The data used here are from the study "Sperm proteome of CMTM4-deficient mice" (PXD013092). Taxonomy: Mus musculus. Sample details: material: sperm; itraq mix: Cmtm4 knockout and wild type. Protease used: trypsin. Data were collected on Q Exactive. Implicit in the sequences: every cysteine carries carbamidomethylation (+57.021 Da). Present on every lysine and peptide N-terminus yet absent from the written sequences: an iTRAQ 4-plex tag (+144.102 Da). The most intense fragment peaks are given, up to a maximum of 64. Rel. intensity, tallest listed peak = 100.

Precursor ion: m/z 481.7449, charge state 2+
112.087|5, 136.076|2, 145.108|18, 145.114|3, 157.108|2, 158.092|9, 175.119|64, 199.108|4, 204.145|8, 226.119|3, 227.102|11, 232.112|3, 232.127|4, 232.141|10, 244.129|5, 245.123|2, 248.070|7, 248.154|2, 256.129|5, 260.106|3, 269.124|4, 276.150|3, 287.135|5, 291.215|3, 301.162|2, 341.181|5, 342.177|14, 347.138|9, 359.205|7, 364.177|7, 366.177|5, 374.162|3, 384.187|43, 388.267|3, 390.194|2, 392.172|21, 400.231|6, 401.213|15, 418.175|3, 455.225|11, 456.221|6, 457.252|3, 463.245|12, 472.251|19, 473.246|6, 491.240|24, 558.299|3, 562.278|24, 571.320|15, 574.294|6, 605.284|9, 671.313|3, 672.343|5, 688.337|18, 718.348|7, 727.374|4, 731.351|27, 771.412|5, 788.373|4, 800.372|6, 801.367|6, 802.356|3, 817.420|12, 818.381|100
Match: SCVAPER
Est. probability: 0.95
Molecular formula: C36[13C]3H67N12[15N]O13S; Calculated mass: 961.4773 Da; Explained intensity: 56%; From protein: Complement decay-accelerating factor, GPI-anchored (Cd55, Q61475); Location: 97-103; Organism: Mus musculus; Measured neutral mass: 961.475 Da; Residues the ladder does not order: P5-E6
Peak annotations:
y1 175.119
y3-17 384.187
y6 731.351
b4 562.278
b3 491.240
b2 392.172
y4 472.251
tag ion 145.108
y3 401.213
y5 571.320
a3 463.245
int. PE 227.102
y4-17 455.225
b1 232.141
y1-17 158.092
a1 204.145
a2 364.177
y6^2+ 366.177
imm R-17 112.087
y2-17 287.135
b6 788.373
int. PE-28 199.108
b2-18 374.162
int. CV-28 232.112
int. CV 260.106
y1-18 157.108